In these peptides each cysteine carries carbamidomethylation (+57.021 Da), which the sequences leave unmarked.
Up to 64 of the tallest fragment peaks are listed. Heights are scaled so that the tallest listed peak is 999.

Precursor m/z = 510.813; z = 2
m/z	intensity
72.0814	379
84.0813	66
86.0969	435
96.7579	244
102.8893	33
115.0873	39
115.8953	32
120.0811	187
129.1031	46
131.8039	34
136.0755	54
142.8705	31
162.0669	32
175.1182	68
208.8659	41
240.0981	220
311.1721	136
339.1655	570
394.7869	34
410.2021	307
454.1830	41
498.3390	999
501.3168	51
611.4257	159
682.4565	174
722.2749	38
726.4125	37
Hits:
1. [Gln->pyro-Glu]-QQVAIPIIR	99%
PTMs: cyclisation to pyroglutamate on the N-terminus; Elemental formula: C47H81N13O12; Monoisotopic mass: 1019.6128 Da; Bonds covered: 5 of 8; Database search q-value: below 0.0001; Neutral mass: 1019.611 Da
Fragment ions: y1 +R at 175.1182, y4 +PII at 498.3390, y5 +I at 611.4257, y6 +A at 682.4565, b2 +[Gln->pyro-Glu]-QQ at 240.0981, b3 +V at 339.1655, b4 +A at 410.2021, a3 at 311.1721, imm(V) at 72.0814, imm(L/I) at 86.0969

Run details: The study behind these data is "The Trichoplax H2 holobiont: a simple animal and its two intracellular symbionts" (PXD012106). The biological source of the sample is Trichoplax sp. H2. Sample conditions: material: whole animals. Cleavage enzyme: trypsin. The measurements used Q Exactive as the mass spectrometer and HCD for fragmentation.